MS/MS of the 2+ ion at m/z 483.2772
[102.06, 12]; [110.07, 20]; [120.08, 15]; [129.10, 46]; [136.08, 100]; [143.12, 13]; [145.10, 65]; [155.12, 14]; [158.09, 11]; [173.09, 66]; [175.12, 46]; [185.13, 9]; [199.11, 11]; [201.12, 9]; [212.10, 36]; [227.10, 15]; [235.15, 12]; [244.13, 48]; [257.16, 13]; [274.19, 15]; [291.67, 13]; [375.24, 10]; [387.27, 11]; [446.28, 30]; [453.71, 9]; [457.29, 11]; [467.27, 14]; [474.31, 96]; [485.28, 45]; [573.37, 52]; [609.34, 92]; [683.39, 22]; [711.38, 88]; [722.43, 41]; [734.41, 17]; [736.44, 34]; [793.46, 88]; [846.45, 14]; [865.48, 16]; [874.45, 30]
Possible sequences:
- TAALYALSR, probability 99%
Formula: C43H72N12O13; Calculated mass: 964.5342 Da; Intensity explained: 47%; Protein match: histidine kinase (DEACI_0998, A0A8S0Y274); Position in protein: 509-517; Species: Acididesulfobacillus acetoxydans; Measured neutral mass: 964.540 Da
Interpreted peaks: 136.08 immonium Y, 145.10 a2, 158.09 y1-NH3, 173.09 b2, 175.12 y1, 185.13 int(AL), 201.12 int(LS), 244.13 b3, 375.24 y3, 446.28 y4, 609.34 y5, 722.43 y6, 793.46 y7
Probably mixed in: GRLASPEYVSIVR [z=3] - 274.19 y2, 387.27 y3, 474.31 y4, 485.28 b5, 573.37 y5, 711.38 b7, 736.44 y6, 865.48 y7, 874.45 b8

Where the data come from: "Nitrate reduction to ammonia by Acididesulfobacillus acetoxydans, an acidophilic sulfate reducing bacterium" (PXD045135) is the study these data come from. The biological material was derived from Acididesulfobacillus acetoxydans. Conditions of this sample: strain: DSM 29876; material: cells; medium: anoxic basal medium with glycerol and yeast extract; time: mid-exponential phase; treatment: sulfate as electron acceptor (20 mM sulfate). Digestion was done with trypsin. Fragmentation was carried out by HCD, with Orbitrap Exploris 480 as the instrument.